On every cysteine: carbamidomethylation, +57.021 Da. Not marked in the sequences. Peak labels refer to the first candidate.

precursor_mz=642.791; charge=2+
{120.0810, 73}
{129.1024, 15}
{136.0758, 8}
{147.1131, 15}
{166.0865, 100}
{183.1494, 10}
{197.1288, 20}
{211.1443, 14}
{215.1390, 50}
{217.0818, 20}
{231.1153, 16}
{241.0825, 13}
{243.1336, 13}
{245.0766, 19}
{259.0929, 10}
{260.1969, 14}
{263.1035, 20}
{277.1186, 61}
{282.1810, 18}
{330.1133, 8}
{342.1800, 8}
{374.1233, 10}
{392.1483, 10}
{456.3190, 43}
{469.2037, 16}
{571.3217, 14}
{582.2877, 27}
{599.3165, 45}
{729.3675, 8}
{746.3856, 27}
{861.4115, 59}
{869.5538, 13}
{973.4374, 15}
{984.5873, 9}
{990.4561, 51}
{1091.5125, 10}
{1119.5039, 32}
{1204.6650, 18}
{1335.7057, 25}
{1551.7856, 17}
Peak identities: 166.0865 y1, 599.3165 b5, 746.3856 b6, 861.4115 b7, 990.4561 b8, 1119.5039 b9, 277.1186 y2-H2O, 469.2037 b4-NH3, 582.2877 b5-NH3, 973.4374 b8-NH3, 571.3217 a5, 217.0818 internal DE-CO, 241.0825 internal EE-H2O, 245.0766 internal DE, 259.0929 internal EE, 263.1035 internal FD, 342.1800 internal NNI, 374.1233 internal DEE, 392.1483 internal FDE, 120.0810 imm F
Candidate: KENNIFDEEF, 99%
Intensity explained: 65%; Bonds covered: 5 of 9; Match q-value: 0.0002; From protein: Protein MIS12 homolog (LOC113491858, A0A7E5V978); Taxon: Trichoplusia ni; Observed mass: 1283.567 Da

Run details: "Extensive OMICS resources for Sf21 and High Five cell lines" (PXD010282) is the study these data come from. Species in the dataset: Spodoptera frugiperda and Trichoplusia ni. Peptides were generated by digestion with trypsin. The software merged each recognised isotope cluster into one peak at charge 1.